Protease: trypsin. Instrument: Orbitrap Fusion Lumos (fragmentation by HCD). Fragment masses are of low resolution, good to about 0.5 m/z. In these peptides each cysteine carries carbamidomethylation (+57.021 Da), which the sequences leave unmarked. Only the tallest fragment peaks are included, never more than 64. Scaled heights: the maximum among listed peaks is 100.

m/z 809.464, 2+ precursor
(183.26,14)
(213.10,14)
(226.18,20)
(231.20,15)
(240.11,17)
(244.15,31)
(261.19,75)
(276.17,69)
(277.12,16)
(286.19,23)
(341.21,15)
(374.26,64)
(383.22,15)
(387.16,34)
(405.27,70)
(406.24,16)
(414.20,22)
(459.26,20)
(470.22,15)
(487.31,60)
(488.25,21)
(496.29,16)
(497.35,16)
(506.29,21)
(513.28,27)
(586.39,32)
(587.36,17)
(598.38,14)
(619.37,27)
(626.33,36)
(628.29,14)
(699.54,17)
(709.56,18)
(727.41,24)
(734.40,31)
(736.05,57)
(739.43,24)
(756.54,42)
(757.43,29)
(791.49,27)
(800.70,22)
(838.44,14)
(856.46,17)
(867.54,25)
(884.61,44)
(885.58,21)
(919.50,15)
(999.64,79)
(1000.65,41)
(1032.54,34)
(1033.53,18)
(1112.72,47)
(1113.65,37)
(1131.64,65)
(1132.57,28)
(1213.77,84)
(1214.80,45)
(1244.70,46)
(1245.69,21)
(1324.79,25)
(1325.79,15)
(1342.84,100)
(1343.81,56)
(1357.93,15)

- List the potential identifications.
  FKETIDQGLVILNK 0.99

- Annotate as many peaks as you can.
  244.15 is y2-NH3; 261.19 is y2; 276.17 is b2; 374.26 is y3; 387.16 is b3-H2O; 405.27 is b3; 406.24 is b3 M+1; 487.31 is y4; 506.29 is b4; 586.39 is y5; 619.37 is b5; 699.54 is y6; 734.40 is b6; 736.05 is y13++; 756.54 is y7; 800.70 is precursor-H2O++; 867.54 is y8-NH3; 884.61 is y8; 885.58 is y8 M+1; 919.50 is b8; 999.64 is y9; 1000.65 is y9 M+1; 1032.54 is b9; 1033.53 is b9 M+1; 1112.72 is y10; 1113.65 is y10 M+1; 1131.64 is b10; 1132.57 is b10 M+1; 1213.77 is y11; 1214.80 is y11 M+1; 1244.70 is b11; 1245.69 is b11 M+1; 1324.79 is y12-H2O; 1342.84 is y12; 1343.81 is y12 M+1; 1357.93 is b12